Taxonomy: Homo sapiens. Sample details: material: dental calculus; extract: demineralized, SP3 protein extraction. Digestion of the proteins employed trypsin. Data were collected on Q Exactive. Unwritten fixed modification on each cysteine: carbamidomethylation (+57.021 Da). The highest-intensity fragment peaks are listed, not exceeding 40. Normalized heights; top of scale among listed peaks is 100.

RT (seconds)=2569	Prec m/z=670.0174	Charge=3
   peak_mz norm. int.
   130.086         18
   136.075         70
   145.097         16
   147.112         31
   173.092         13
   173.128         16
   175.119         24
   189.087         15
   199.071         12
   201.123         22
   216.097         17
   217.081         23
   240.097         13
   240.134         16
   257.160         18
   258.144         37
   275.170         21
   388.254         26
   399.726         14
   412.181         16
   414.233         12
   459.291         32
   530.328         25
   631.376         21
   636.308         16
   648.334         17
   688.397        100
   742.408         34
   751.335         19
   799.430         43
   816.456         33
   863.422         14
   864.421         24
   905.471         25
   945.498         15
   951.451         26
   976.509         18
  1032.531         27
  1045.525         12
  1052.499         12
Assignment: ISQKGLDYASQ(+0.98)QGTAALQK (very strong, 98%)
PTMs: deamidation on Q11; Precursor mass error: +1.5 ppm; Explained intensity: 80%; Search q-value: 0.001; Source protein: Bactericidal permeability-increasing protein (BPI, P17213); Organism: Homo sapiens
Marked peaks: 130.086 y1-NH3+, 136.075 imm. Y, 145.097 TA-CO internal, 147.112 y1+, 173.092 TA internal, 173.128 a2+, 189.087 SQ(+0.98)-CO internal, 199.071 SQ(+0.98)-H2O internal, 201.123 b2+, 216.097 SQ internal, 217.081 SQ(+0.98) internal, 257.160 y2-H2O+, 258.144 y2-NH3+, 275.170 y2+, 388.254 y3+, 399.726 y8-H2O++, 414.233 KGLD internal, 459.291 y4+, 530.328 y5+, 631.376 y6+, 688.397 y7+, 742.408 b7+, 799.430 y8-NH3+, 816.456 y8+, 905.471 b8+, 945.498 y9+, 976.509 b9+, 1032.531 y10+, 1045.525 b10-H2O+